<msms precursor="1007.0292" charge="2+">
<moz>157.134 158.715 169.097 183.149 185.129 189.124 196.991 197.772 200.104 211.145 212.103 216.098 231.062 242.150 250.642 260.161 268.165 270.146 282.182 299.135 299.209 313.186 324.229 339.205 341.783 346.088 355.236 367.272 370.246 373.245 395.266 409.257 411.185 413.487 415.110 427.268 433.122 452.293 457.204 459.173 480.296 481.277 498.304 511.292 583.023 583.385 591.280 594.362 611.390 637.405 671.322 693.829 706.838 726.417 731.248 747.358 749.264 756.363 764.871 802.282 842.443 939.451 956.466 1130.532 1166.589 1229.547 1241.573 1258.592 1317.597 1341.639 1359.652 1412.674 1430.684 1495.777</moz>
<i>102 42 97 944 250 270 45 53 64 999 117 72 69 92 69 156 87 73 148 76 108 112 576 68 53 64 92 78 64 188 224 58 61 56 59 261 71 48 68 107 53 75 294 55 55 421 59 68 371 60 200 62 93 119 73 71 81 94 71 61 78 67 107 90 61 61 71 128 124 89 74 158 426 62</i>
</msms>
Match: LGKQAIDDDSSQTAPILAGL [confident, 99%]
PTMs: none; Theoretical neutral mass: 2012.0426 Da; Matched intensity: 54%; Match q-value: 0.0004; Source protein: Electron transfer flavoprotein subunit beta (etfb-1, Q9TXI4); Location: 119-138; Protein's organism: Caenorhabditis elegans
Identified fragments: y2 at 189.124, y3-H2O at 242.150, y3 at 260.161, int(TAP) at 270.146, b3-NH3 at 282.182, b3 at 299.209, int(QAI) at 313.186, int(PIL) at 324.229, int(DDD) at 346.088, y4-H2O at 355.236, y4 at 373.245, int(APIL) at 395.266, b4-H2O at 409.257, b4 at 427.268, int(DDDS) at 433.122, int(IDDD) at 459.173, b5-H2O at 480.296, b5-NH3 at 481.277, b5 at 498.304, y6 at 583.385, b6-NH3 at 594.362, b6 at 611.390, b13-H2O²⁺ at 671.322, b14-H2O²⁺ at 706.838, b7 at 726.417, b9-NH3 at 939.451, b9 at 956.466, b11 at 1130.532, b12-NH3 at 1241.573, b12 at 1258.592, b13-H2O at 1341.639, b13 at 1359.652, b14-H2O at 1412.674, b14 at 1430.684

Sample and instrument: Sample organism: Caenorhabditis elegans. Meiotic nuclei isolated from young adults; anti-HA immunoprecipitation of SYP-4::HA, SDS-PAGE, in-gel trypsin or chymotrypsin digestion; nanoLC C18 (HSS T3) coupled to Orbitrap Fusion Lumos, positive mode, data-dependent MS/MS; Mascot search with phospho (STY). Proteins were digested with chymotrypsin.